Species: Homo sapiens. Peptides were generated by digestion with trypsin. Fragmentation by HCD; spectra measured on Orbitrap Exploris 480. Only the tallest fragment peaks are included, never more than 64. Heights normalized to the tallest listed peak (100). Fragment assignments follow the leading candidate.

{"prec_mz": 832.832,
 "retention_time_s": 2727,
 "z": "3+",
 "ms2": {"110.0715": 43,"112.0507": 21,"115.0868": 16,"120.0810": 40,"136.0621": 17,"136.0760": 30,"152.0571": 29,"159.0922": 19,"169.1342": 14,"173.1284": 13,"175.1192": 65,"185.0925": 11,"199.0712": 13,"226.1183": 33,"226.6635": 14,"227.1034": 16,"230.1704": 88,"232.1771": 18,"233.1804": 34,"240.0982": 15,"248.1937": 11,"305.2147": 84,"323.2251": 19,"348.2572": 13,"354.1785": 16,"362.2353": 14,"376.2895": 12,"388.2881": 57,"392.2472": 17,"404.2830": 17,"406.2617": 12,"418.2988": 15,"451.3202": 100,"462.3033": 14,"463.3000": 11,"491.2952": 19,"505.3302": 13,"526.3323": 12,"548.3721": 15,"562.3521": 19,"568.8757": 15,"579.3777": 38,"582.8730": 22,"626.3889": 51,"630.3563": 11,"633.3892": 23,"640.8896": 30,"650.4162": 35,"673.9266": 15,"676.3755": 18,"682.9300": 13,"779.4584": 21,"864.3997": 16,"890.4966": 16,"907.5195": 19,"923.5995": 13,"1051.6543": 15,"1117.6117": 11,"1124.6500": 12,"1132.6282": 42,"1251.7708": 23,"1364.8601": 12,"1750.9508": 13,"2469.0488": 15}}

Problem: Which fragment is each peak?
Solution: y1+ +K[TMTpro] (451.3202); y2+ +Q (579.3777); y3+ +A (650.4162); y4+ +E (779.4584); y5+ +Q (907.5195); y7+ +PQ (1132.6282); b1+ +[TMTpro]-W (491.2952); b2+ +K[TMTpro] (923.5995); b2++ (462.3033); b3+ +Q (1051.6543); b3++ (526.3323); b4++ +L (582.8730); b5+ +S (1251.7708); b5++ (626.3889); b6+ +L (1364.8601); b6++ (682.9300); y2-NH3+ (562.3521); y3-NH3+ (633.3892); y5-NH3+ (890.4966); b6-H2O++ (673.9266); a1+ (463.3000); int(PQQ) (354.1785); imm. W (159.0922); cleaved tag (305.2147)

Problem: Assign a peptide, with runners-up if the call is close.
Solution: [TMTpro]-WK[TMTpro]QLSLPQQEAQK[TMTpro] (99%)

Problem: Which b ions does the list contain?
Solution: b1, b2, b3, b4, b5 and b6.

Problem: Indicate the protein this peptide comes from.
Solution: AP-2 complex subunit alpha-1 (AP2A1, O95782), residues 879 to 891.